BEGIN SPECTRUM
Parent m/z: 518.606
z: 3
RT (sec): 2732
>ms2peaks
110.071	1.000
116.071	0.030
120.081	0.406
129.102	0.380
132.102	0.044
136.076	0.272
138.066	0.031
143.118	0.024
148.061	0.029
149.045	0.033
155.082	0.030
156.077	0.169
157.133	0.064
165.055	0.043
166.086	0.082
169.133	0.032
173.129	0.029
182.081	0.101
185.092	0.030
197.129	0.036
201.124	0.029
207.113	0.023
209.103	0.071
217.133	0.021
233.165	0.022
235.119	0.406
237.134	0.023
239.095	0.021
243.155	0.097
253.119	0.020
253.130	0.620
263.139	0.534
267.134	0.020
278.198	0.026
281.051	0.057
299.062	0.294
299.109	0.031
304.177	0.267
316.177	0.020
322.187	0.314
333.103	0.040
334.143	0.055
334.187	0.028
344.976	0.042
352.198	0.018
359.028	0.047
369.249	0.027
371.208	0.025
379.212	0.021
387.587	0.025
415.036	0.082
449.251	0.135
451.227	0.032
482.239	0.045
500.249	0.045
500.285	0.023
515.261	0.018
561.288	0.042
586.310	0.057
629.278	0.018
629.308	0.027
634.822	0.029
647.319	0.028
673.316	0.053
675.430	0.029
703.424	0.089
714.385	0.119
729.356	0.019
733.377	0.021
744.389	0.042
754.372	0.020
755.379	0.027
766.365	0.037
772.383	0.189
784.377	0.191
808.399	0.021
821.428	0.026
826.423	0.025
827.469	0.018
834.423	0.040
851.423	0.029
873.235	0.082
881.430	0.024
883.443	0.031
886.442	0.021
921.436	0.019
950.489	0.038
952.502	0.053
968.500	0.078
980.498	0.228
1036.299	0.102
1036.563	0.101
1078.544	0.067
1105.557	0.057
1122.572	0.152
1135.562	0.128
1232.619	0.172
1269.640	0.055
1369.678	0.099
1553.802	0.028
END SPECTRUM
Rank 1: AIHPGPFTFHPVPH, secure
Bonds covered: 11 of 13
Source protein: G patch domain-containing protein 8 (GPATCH8, Q9UKJ3)
Precursor neutral mass: 1552.796 Da
Residues the ladder does not order: A1-I2, P6-F7
Peak annotations:
* 110.07 = imm. H
* 253.13 = y2
* 120.08 = imm. F
* 235.12 = y2-H2O
* 322.19 = b3
* 304.18 = b3-H2O
* 1232.62 = y11
* 156.08 = y1
* 449.25 = y4
* 1135.56 = y10
* 1369.68 = y12
* 968.50 = b9
* 1078.54 = y9
* 157.13 = a2
* 1105.56 = b10
* 586.31 = y5
* 500.25 = internal-PGPFT
* 834.42 = y7
* 950.49 = b9-H2O
* 197.13 = internal-PV
* 169.13 = internal-PV-CO
* 138.07 = y1-H2O
* 155.08 = internal-PG
* 334.19 = y3-H2O
* 1553.80 = prec
* 647.32 = internal-PGPFTF
* 821.43 = b8
* 733.38 = y6
* 352.20 = y3

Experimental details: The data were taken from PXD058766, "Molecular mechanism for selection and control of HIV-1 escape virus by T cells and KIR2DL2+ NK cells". Organisms in this study: Homo sapiens and Human immunodeficiency virus 1. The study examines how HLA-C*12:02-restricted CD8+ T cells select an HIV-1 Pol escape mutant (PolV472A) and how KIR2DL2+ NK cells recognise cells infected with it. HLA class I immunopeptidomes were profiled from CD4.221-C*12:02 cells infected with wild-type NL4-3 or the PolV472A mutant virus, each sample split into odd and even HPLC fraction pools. Take into account that no protease digestion was applied to these peptides. Spectrometer: Q Exactive HF.